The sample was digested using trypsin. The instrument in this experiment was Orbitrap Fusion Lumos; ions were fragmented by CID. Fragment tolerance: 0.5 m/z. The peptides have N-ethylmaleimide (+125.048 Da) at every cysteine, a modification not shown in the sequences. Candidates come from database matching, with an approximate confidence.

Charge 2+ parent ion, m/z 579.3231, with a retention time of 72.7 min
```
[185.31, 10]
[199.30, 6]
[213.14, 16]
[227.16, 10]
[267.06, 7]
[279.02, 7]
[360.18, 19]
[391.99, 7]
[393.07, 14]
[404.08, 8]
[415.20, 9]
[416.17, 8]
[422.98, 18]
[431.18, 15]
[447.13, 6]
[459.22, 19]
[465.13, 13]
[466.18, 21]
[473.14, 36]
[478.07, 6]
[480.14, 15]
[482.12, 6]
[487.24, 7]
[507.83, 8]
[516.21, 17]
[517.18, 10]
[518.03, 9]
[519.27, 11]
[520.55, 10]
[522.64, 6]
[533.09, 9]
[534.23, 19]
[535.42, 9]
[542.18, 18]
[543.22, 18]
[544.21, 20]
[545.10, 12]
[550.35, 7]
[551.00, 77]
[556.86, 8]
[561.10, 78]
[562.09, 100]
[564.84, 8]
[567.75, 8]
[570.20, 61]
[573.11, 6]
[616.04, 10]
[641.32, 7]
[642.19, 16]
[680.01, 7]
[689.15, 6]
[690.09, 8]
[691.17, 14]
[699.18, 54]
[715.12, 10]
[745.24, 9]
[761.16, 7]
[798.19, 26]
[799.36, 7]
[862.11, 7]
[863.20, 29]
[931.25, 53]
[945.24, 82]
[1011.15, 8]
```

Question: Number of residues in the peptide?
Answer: Residues: 10.

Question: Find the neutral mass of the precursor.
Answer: 1156.632 Da = 2 × (m/z − 1.00728).

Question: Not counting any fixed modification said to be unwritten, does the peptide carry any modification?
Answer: No.

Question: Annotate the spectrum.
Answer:
* 642.19 = y5
* 699.18 = y6 +G
* 798.19 = y7 +V
* 945.24 = y8 +F
* 473.14 = y8++
* 522.64 = y9++ +V
* 213.14 = b2 +IV
* 360.18 = b3 +F
* 459.22 = b4 +V
* 516.21 = b5 +G
* 431.18 = a4
* 570.20 = precursor-H2O++
* 799.36 = y7 13C

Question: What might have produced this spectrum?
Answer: IVFVGPCVAK (99%)

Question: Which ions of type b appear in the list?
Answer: b2, b3, b4 and b5.

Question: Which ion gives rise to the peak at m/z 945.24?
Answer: m/z 945.24 is assigned as y8, that is, the last 8 residues (FVGPCVAK), charge 1+.

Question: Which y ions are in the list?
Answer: y5, y6, y7, y8 and y9.

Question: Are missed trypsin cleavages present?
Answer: Zero.